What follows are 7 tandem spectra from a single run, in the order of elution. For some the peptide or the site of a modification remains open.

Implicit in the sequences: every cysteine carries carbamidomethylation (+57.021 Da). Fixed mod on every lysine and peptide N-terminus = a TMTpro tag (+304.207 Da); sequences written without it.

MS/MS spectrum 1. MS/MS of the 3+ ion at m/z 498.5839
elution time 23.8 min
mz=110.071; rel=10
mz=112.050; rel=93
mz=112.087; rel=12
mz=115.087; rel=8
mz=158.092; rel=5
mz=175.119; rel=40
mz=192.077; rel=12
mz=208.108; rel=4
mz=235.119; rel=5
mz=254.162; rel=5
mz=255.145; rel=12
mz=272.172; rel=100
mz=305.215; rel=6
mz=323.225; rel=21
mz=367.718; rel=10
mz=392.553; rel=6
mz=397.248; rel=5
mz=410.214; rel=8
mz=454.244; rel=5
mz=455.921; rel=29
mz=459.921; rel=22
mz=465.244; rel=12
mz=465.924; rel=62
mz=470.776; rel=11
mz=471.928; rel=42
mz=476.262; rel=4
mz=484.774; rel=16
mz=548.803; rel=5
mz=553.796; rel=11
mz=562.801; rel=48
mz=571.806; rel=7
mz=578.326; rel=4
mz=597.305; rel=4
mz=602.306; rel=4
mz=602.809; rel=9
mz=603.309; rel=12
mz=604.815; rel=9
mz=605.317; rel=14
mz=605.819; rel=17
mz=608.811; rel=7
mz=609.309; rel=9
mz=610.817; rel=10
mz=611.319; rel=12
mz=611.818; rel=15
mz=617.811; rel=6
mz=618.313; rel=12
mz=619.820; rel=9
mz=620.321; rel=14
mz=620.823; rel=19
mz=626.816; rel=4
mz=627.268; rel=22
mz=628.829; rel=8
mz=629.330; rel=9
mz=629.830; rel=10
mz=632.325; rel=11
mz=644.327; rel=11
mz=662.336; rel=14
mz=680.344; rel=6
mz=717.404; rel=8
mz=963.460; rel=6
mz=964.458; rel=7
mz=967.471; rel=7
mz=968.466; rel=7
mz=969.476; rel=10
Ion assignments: 175.119 -> y1 | 272.172 -> y2 | 465.244 -> b1 | 578.326 -> b2 | 367.718 -> b3(2+) | 484.774 -> b5(2+) | 158.092 -> y1-17 | 254.162 -> y2-18 | 255.145 -> y2-17 | 662.336 -> y6-98 | 717.404 -> b3-17 | 476.262 -> b5-17(2+) | 562.801 -> b7-98(2+) | 465.924 -> precursor-98(3+) | 110.071 -> H immonium | 112.087 -> R-17 immonium | 305.215 -> whole tag
Possible identities:
- CLRPHSS(+79.97)PR (very high)
Explained intensity: 38%
Taxon: Homo sapiens

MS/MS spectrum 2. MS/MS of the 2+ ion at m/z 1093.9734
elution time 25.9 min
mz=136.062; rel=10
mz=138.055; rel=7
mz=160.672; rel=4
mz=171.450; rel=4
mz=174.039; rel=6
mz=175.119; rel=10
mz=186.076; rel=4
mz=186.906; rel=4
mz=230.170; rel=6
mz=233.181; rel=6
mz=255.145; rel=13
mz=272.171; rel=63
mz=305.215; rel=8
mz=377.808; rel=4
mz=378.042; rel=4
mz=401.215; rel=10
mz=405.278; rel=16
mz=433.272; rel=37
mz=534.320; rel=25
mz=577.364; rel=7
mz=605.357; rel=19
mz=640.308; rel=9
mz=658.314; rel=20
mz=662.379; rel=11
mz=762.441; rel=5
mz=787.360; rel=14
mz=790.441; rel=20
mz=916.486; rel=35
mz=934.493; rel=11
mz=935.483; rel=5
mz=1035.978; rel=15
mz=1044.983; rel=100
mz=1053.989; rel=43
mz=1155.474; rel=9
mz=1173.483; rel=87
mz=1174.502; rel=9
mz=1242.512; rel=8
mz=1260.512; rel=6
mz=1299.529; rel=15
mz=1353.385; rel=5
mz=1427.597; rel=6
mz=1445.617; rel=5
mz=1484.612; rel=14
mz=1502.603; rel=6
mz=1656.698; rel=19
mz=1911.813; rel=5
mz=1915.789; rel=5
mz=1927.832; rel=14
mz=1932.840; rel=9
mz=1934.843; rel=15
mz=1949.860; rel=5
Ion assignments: 175.119 -> y1 | 272.171 -> y2 | 401.215 -> y3 | 658.314 -> y5 | 787.360 -> y6 | 1173.483 -> y9 | 433.272 -> b1 | 534.320 -> b2 | 605.357 -> b3 | 662.379 -> b4 | 790.441 -> b5 | 255.145 -> y2-17 | 640.308 -> y5-18 | 1155.474 -> y9-18 | 1242.512 -> y10-98 | 1299.529 -> y11-98 | 1427.597 -> y12-98 | 1484.612 -> y13-98 | 1656.698 -> y15-98 | 916.486 -> b7-98 | 405.278 -> a1 | 577.364 -> a3 | 762.441 -> a5 | 1044.983 -> precursor-98(2+) | 305.215 -> whole tag
Possible identities:
- QTAGQGS(+79.97)PCEEQEEPR (very high)
Explained intensity: 73%
Taxon: Homo sapiens

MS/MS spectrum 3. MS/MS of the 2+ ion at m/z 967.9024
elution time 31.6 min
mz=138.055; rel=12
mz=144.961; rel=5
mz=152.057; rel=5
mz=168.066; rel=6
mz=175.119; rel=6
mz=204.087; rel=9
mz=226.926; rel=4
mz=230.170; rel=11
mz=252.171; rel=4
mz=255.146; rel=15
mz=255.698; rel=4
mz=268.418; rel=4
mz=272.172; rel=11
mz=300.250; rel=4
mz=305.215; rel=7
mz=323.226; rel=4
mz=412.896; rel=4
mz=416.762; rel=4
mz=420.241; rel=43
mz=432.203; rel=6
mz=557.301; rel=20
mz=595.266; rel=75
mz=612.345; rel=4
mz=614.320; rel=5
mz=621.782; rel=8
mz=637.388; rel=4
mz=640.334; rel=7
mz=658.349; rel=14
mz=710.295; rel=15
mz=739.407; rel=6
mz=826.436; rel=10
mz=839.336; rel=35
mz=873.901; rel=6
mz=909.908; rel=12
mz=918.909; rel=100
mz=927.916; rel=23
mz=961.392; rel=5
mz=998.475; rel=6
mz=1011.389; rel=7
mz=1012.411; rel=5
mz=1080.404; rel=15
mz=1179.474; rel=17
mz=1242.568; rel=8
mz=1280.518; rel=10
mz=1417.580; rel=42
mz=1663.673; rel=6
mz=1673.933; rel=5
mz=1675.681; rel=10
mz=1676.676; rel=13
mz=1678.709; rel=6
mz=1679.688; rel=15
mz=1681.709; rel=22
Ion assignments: 175.119 -> y1 | 272.172 -> y2 | 432.203 -> y3 | 595.266 -> y4 | 710.295 -> y5 | 839.336 -> y6 | 1011.389 -> y8 | 420.241 -> b1 | 557.301 -> b2 | 658.349 -> b3 | 255.146 -> y2-17 | 1080.404 -> y9-98 | 1179.474 -> y10-98 | 1280.518 -> y11-98 | 1417.580 -> y12-98 | 640.334 -> b3-18 | 739.407 -> b4-18 | 826.436 -> b5-98 | 1242.568 -> b9-98 | 621.782 -> b9-98(2+) | 918.909 -> precursor-98(2+) | 305.215 -> whole tag
Possible identities:
- DHTVS(+79.97)GDEDYCPR (very high)
Explained intensity: 68%
Taxon: Homo sapiens

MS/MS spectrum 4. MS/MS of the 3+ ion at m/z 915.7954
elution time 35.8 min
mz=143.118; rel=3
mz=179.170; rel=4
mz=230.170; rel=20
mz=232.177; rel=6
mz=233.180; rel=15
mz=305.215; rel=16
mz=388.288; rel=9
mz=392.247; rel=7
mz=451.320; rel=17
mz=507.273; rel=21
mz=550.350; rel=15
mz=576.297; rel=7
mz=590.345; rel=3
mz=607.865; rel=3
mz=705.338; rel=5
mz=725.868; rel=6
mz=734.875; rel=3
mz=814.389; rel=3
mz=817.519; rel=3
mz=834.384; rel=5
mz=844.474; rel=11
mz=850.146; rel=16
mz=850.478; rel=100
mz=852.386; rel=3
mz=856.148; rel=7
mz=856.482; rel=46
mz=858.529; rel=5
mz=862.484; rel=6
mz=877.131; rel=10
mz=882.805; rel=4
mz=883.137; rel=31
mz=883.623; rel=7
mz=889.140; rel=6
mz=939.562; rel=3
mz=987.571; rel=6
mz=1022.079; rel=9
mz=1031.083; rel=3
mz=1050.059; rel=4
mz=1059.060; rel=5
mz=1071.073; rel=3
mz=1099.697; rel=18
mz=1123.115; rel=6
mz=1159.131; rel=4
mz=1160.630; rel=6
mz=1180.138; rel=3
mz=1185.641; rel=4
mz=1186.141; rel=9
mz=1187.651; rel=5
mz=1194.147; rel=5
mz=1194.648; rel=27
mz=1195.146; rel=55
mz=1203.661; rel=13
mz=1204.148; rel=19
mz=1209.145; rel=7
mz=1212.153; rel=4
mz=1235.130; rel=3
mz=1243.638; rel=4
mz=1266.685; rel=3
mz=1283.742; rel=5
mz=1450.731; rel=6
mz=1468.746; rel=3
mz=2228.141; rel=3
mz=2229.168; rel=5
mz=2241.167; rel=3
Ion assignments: 451.320 -> y1 | 883.623 -> y2 | 1099.697 -> y4 | 550.350 -> y4(2+) | 607.865 -> y5(2+) | 392.247 -> b1 | 507.273 -> b2 | 1283.742 -> y6-98 | 858.529 -> y7-98(2+) | 987.571 -> y9-98(2+) | 1071.073 -> y10-98(2+) | 576.297 -> b3-98 | 705.338 -> b4-98 | 834.384 -> b5-98 | 1266.685 -> b6-98 | 883.137 -> precursor-98(3+) | 305.215 -> whole tag
Possible identities:
- SDS(+79.97)EEKS(+79.97)DSEKK (very high)
Explained intensity: 26%
Taxon: Homo sapiens

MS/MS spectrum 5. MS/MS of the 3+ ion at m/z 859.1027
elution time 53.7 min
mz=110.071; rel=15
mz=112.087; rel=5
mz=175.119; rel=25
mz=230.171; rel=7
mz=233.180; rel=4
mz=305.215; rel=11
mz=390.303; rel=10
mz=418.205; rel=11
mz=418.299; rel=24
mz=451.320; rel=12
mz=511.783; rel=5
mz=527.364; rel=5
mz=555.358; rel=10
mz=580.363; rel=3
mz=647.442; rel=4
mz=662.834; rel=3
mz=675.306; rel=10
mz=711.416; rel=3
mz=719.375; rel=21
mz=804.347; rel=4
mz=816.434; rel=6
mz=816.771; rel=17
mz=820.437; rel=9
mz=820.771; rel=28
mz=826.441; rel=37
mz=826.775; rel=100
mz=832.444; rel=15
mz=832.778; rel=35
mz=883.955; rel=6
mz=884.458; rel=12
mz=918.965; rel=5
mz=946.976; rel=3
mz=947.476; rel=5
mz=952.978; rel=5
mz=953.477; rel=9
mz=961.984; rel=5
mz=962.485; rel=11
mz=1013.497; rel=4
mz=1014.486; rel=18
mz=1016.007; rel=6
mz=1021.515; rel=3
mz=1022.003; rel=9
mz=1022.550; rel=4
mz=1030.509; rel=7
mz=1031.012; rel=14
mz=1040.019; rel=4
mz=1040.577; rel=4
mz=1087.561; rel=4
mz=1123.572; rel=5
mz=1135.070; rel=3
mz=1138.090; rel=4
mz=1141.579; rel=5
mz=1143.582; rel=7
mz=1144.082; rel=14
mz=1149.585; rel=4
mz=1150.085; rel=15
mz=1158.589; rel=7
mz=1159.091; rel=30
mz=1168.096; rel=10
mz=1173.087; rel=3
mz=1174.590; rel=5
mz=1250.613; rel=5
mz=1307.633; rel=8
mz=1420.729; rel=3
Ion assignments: 175.119 -> y1 | 418.205 -> y3 | 675.306 -> y5 | 804.347 -> y6 | 1014.486 -> y8 | 662.834 -> y11(2+) | 719.375 -> y12(2+) | 883.955 -> y15(2+) | 418.299 -> b1 | 555.358 -> b2 | 1250.613 -> y10-17 | 1307.633 -> y11-17 | 1420.729 -> y12-17 | 961.984 -> y17-98(2+) | 1030.509 -> y18-98(2+) | 711.416 -> b4-98 | 1040.577 -> b7-98 | 390.303 -> a1 | 527.364 -> a2 | 826.441 -> precursor-98(3+) | 110.071 -> H immonium | 112.087 -> R-17 immonium | 305.215 -> whole tag | 826.775 -> precursor-98(3+) iso1 | 884.458 -> y15(2+) iso1 | 962.485 -> y17-98(2+) iso1 | 1031.012 -> y18-98(2+) iso1
Possible identities:
- LHSS(+79.97)SLELGPRPLEQENER (low)
- LHS(+79.97)SSLELGPRPLEQENER (very low)
- LHSSS(+79.97)LELGPRPLEQENER (very low)
Positional isomers that this scan does not fully resolve.
Taxon: Homo sapiens

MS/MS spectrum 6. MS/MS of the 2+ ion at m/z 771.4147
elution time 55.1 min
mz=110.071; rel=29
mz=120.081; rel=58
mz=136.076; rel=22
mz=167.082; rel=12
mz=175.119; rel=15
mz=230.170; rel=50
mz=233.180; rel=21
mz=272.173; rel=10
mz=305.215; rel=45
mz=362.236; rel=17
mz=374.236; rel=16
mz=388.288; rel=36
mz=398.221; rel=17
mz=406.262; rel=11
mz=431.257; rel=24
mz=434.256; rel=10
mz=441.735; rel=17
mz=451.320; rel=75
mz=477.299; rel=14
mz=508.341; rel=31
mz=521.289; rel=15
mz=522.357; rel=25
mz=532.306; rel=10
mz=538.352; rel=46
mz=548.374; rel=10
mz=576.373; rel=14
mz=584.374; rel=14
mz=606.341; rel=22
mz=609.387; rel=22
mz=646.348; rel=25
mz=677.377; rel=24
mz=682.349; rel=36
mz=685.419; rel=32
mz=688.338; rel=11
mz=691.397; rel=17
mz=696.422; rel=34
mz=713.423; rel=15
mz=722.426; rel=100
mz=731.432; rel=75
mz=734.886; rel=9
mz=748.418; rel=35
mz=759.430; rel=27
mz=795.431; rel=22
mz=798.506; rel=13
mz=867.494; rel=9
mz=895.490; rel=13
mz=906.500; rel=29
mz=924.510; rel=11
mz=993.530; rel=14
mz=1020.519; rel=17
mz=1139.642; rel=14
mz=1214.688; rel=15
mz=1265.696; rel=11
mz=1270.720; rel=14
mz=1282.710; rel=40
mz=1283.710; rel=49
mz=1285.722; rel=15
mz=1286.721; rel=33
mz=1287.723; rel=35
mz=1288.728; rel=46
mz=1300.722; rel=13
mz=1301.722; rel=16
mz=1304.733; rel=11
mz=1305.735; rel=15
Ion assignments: 451.320 -> y1 | 538.352 -> y2 | 685.419 -> y3 | 798.506 -> y4 | 362.236 -> b1 | 431.257 -> b2-98 | 532.306 -> b3-98 | 646.348 -> b4-98 | 759.430 -> b5-98 | 906.500 -> b6-98 | 993.530 -> b7-98 | 722.426 -> precursor-98(2+) | 120.081 -> F immonium | 305.215 -> whole tag
Possible identities:
- GS(+79.97)TNLFSK (high)
- GST(+79.97)NLFSK (very low)
Positional isomers that this scan does not fully resolve.
Explained intensity: 32%
Taxon: Homo sapiens

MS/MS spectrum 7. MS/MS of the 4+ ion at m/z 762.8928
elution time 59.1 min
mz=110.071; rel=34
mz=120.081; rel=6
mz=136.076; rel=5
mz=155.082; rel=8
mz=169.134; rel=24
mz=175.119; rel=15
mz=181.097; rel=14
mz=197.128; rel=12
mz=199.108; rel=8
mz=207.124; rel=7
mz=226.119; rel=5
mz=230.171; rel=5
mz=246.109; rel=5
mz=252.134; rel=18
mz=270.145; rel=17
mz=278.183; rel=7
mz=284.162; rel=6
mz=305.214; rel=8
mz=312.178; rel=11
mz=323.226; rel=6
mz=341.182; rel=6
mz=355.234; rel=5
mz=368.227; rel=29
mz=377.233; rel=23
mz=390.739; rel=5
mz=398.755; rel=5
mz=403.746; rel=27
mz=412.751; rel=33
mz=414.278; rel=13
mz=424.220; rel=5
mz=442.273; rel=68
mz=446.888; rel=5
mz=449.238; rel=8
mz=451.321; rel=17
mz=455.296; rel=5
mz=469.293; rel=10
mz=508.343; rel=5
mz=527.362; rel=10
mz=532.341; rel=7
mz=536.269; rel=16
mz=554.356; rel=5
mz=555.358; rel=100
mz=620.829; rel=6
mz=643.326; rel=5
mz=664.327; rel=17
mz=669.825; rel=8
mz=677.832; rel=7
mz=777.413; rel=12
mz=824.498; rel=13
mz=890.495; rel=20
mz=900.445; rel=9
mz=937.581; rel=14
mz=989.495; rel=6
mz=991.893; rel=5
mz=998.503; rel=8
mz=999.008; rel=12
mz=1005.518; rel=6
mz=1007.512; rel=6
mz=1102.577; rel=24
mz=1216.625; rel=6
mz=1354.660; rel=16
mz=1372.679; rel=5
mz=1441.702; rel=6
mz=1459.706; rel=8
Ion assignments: 175.119 -> y1 | 312.178 -> y2 | 449.238 -> y3 | 536.269 -> y4 | 664.327 -> y5 | 777.413 -> y6 | 890.495 -> y7 | 1005.518 -> y8 | 1102.577 -> y9 | 1216.625 -> y10 | 442.273 -> b1 | 555.358 -> b2 | 278.183 -> b2(2+) | 377.233 -> b4(2+) | 824.498 -> b5 | 412.751 -> b5(2+) | 937.581 -> b6 | 469.293 -> b6(2+) | 643.326 -> y11-98(2+) | 1372.679 -> y12-98 | 1459.706 -> y13-98 | 1007.512 -> y19-98(2+) | 368.227 -> b4-18(2+) | 403.746 -> b5-18(2+) | 414.278 -> a1 | 527.362 -> a2 | 169.134 -> int PV-28 | 181.097 -> int PT-18 | 197.128 -> int PV | 199.108 -> int PT | 246.109 -> int SGT | 252.134 -> int PTA-18 | 270.145 -> int PTA | 284.162 -> int PVS | 341.182 -> int PVSG | 355.234 -> int LLQ | 110.071 -> H immonium | 305.214 -> whole tag
Possible identities:
- HIPTALPVSGTLSSS(+79.97)NPDLLQSHHR (high)
- HIPTALPVSGTLSS(+79.97)SNPDLLQSHHR (very low)
Positional isomers that this scan does not fully resolve.
Explained intensity: 78%
Taxon: Homo sapiens

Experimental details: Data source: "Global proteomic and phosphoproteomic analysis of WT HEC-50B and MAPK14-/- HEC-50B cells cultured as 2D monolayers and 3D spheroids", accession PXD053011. The sample originates from Homo sapiens. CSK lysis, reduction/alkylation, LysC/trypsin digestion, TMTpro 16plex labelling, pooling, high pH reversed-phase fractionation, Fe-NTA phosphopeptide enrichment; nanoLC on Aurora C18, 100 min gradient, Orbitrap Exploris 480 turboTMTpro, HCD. Enzyme: trypsin. The mass spectrometer used was Orbitrap Exploris 480, with HCD as the fragmentation method.